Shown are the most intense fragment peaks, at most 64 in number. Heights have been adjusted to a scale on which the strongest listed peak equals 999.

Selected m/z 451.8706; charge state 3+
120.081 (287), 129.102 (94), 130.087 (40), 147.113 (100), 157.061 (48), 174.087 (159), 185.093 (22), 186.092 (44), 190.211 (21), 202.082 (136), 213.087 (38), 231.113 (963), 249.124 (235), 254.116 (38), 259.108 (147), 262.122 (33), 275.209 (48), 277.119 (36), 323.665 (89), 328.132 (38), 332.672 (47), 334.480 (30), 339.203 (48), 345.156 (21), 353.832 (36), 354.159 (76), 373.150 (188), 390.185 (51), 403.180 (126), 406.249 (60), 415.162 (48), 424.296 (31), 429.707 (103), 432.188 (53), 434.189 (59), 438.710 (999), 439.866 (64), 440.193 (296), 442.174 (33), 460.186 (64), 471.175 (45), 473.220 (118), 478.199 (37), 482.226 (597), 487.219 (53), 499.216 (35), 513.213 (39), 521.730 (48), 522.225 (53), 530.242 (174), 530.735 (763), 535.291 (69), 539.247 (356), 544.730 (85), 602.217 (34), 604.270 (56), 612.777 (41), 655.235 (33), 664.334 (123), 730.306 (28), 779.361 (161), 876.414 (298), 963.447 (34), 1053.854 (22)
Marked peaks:
y7++ 438.710
y9-NH3++ 530.735
y8++ 482.226
y9++ 539.247
y7 876.414
Imm-F 120.081
a2 249.124
b3-H2O 373.150
y9-H2O++ 530.242
y6 779.361
NS-CO internal 174.087
b2-H2O 259.108
NS internal 202.082
y5 664.334
y8-H2O++ 473.220
y7-H2O++ 429.707
y1 147.113
y1-H2O 129.102
y5-H2O++ 323.665
y4 535.291
b4-H2O 460.186
y3 406.249
y10-NH3++ 604.270
y6++ 390.185
y2 275.209
y5++ 332.672
PDEE internal 471.175
y10++ 612.777
y1-NH3 130.087
PD internal 213.087
b4 478.199
b2 277.119
PDEEM internal 602.217
y8 963.447
PDEEMK internal 730.306
SP internal 185.093
Likeliest peptide: EFNSPDEEMKK [confident]
Modifications: none
Elemental formula: C57H88N14O22S
Calculated monoisotopic mass: 1352.5918 Da
Bond coverage: 10 of 10
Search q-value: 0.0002
Protein's organism: Schizosaccharomyces pombe
Neutral mass: 1352.590 Da
Residues whose order the peaks leave open: none

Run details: The sample comes from Schizosaccharomyces pombe. Experimental condition: strain: h- cwf28-TAP::KanMX4; genotype: Cwf28 C-terminally TAP-tagged; material: tandem affinity purification eluate from cells; treatment: bait: Cwf28-TAP; medium: YE + 5S, 32 °C; extract: tandem affinity purification, tryptic digest. Protein cleavage by trypsin. Mass spectrometer: LTQ Orbitrap Elite. Fragmentation method: HCD.